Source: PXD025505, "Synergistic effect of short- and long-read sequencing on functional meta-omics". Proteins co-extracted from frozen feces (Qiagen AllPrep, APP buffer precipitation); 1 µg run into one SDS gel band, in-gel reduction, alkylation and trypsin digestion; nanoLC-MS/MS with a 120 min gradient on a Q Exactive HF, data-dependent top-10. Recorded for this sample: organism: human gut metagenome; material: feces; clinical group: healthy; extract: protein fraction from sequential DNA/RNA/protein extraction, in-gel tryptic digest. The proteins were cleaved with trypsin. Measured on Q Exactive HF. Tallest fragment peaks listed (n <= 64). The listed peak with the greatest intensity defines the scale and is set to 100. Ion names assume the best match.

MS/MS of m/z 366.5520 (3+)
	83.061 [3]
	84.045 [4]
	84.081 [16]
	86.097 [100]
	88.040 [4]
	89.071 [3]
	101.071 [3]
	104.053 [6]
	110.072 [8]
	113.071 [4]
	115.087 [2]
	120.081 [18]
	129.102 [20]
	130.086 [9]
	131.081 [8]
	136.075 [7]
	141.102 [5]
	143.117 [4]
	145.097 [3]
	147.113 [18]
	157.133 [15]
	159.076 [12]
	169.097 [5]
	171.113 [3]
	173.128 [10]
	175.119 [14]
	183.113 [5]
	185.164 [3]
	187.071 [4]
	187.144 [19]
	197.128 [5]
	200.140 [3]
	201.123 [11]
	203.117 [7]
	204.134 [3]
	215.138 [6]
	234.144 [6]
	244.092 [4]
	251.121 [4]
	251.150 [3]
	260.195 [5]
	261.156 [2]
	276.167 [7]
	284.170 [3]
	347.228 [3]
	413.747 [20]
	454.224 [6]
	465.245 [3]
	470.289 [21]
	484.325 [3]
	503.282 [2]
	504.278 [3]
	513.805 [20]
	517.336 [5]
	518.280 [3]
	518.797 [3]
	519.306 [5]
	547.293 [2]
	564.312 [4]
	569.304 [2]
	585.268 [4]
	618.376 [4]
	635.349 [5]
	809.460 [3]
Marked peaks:
y1	175.119
y4	484.325
y7++	413.747
y7+++	276.167
y8++	470.289
y9++	513.805
b2	159.076
y7-NH3	809.460
a2	131.081
immonium E-H2O	84.045
immonium L/I	86.097
Top hit: ASIGREPIVR [confident, 98%]
Molecular formula: C47H84N16O14
Calculated monoisotopic mass: 1096.6353 Da
Error: -1.0 ppm
Measured neutral mass: 1096.634 Da
Residues the ladder does not order: G4-E6, P7-V9